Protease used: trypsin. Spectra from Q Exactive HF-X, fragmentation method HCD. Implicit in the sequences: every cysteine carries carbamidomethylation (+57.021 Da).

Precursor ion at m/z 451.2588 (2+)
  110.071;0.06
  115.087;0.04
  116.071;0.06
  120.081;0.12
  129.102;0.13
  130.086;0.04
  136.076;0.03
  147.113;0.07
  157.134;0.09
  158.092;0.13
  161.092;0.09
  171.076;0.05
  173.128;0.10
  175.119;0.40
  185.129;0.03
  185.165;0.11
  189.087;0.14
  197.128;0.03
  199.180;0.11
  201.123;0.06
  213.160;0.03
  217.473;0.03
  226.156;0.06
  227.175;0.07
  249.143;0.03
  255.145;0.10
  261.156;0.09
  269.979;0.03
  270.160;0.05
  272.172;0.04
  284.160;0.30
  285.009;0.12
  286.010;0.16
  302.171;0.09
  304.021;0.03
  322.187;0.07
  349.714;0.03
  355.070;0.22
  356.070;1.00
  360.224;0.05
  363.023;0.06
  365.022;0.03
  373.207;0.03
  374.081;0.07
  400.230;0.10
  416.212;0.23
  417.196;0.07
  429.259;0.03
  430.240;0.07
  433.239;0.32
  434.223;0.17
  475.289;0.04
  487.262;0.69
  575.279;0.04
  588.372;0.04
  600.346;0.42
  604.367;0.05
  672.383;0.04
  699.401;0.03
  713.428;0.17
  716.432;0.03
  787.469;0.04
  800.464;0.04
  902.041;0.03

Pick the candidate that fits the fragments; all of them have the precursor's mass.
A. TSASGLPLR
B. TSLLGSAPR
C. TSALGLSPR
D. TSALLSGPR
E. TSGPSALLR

(B)
How many b and y ions does each candidate match? 4 for A, 9 for B, 6 for C, 6 for D and 4 for E.

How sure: 99%
Ion assignments: y1-NH3 (158.092), a2 (161.092), b2-H2O (171.076), y1 (175.119), b2 (189.087), y2-NH3 (255.145), y2 (272.172), b3-H2O (284.160), b3 (302.171), y4 (430.240), y5 (487.262), y6 (600.346), y7 (713.428), y8 (800.464)